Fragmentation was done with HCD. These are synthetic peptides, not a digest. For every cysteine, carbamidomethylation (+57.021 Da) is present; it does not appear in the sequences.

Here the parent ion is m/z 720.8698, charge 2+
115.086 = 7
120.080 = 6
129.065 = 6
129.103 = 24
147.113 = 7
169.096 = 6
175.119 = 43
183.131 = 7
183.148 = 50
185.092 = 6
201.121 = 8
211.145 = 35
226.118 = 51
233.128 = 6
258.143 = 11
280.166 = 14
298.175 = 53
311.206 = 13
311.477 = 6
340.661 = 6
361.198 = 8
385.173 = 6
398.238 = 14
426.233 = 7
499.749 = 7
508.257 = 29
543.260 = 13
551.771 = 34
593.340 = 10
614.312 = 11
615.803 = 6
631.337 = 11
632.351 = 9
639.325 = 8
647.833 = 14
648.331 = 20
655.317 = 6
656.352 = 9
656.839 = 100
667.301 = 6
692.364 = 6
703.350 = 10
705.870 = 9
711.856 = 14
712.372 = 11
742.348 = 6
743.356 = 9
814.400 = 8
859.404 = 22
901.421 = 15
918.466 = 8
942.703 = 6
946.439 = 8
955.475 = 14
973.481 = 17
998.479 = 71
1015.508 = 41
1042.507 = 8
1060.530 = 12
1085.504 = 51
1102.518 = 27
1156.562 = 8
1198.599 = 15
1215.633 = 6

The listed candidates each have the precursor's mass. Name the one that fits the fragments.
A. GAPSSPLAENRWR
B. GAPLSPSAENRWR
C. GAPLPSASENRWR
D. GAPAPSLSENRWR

Candidate B: GAPLSPSAENRWR.

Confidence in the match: very high, 99%
Assignments:
129.065: b2
169.096: internal AP
175.119: y1
183.148: internal PL-CO
185.092: internal SP
201.121: internal LS
211.145: internal PL
226.118: b3
280.166: internal PLS-H2O
298.175: internal PLS
361.198: y2
385.173: internal PSAE
398.238: a5
426.233: b5
499.749: y8-NH3++
508.257: y8++
543.260: y9-NH3++
551.771: y9++
614.312: y4-NH3
631.337: y4
647.833: y11-H2O++
648.331: y11-NH3++
655.317: internal PSAENR
656.839: y11++
692.364: y12++
711.856: precursor-H2O++
743.356: y5-NH3
814.400: y6-NH3
901.421: y7-NH3
918.466: y7
998.479: y8-NH3
1015.508: y8
1085.504: y9-NH3
1102.518: y9
1198.599: y10-NH3
1215.633: y10